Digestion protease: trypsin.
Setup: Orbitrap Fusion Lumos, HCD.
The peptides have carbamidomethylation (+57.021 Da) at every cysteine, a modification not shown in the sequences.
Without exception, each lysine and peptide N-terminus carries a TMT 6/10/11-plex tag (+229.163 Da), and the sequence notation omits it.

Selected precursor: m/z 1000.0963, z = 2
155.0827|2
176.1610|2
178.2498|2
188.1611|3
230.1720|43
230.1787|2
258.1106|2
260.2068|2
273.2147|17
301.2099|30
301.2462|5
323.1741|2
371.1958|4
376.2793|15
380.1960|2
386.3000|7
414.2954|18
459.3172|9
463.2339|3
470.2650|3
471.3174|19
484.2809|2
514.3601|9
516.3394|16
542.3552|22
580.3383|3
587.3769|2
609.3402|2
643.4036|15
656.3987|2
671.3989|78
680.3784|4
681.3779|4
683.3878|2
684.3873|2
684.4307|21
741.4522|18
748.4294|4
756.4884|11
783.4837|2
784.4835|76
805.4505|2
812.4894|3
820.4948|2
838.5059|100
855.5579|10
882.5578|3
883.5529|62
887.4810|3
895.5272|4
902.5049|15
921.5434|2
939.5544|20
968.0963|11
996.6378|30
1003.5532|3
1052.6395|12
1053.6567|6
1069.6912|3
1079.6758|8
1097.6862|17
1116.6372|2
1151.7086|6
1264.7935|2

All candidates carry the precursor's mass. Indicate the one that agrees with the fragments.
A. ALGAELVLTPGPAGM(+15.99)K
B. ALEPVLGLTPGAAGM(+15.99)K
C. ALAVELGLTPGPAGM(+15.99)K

Answer: A (ALGAELVLTPGPAGM(+15.99)K).

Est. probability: 0.99
Explained peaks:
PG internal: 155.0827
intact tag: 230.1720
GAE internal: 258.1106
a1+: 273.2147
b1+: 301.2099
PGPA internal: 323.1741
LGAE internal: 371.1958
y1+: 376.2793
PGPAG internal: 380.1960
a2+: 386.3000
b2+: 414.2954
y2-CH4SO+: 459.3172
b3+: 471.3174
a4+: 514.3601
y3-CH4SO+: 516.3394
b4+: 542.3552
y3+: 580.3383
y4-CH4SO+: 587.3769
a5+: 643.4036
b5+: 671.3989
y5-CH4SO+: 684.4307
y6-CH4SO+: 741.4522
y5+: 748.4294
a6+: 756.4884
b6+: 784.4835
y6+: 805.4505
y7-CH4SO+: 838.5059
a7+: 855.5579
b7+: 883.5529
y7+: 902.5049
y8-CH4SO+: 939.5544
precursor-CH4SO++: 968.0963
b8+: 996.6378
y8+: 1003.5532
y9-CH4SO+: 1052.6395
a9+: 1069.6912
b9-H2O+: 1079.6758
b9+: 1097.6862
y9+: 1116.6372
y10-CH4SO+: 1151.7086
y11-CH4SO+: 1264.7935